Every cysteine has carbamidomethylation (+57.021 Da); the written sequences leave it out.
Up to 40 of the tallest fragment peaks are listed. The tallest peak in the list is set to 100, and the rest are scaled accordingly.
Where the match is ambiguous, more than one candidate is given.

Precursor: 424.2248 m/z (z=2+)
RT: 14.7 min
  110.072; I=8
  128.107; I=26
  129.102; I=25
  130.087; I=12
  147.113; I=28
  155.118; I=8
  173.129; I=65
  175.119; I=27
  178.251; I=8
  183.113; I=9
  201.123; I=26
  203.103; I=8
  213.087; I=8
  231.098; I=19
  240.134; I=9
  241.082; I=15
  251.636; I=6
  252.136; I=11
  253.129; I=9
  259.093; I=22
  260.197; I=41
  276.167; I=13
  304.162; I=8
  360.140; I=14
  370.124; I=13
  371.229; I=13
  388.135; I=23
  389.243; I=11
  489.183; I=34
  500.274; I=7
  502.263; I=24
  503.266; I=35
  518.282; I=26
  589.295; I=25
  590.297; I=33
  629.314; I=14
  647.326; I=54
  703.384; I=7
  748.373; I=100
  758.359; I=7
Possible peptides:
  VTEEEIK (0.50)
  VTEEELK (0.50)
These differ only by I and L, which have the same mass.
Precursor neutral mass: 846.435 Da
Explained peaks under the best match: 147.113 [y1 +K]; 260.197 [y2 +I]; 389.243 [y3 +E]; 518.282 [y4 +E]; 647.326 [y5 +E]; 748.373 [y6 +T]; 201.123 [b2 +VT]; 129.102 [y1-18]; 130.087 [y1-17]; 371.229 [y3-18]; 500.274 [y4-18]; 629.314 [y5-18]; 183.113 [b2-18]; 173.129 [a2]; 203.103 [internal TE-28]; 213.087 [internal TE-18]; 231.098 [internal TE]; 241.082 [internal EE-18]; 259.093 [internal EE]; 360.140 [internal TEE]; 370.124 [internal EEE-18]; 388.135 [internal EEE]; 489.183 [internal TEEE]

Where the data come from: Species sampled: Moorella thermoacetica ATCC 39073. The sample: strain: ATCC 39073. Digestion of the proteins employed trypsin. Measured on Orbitrap Fusion Lumos (HCD).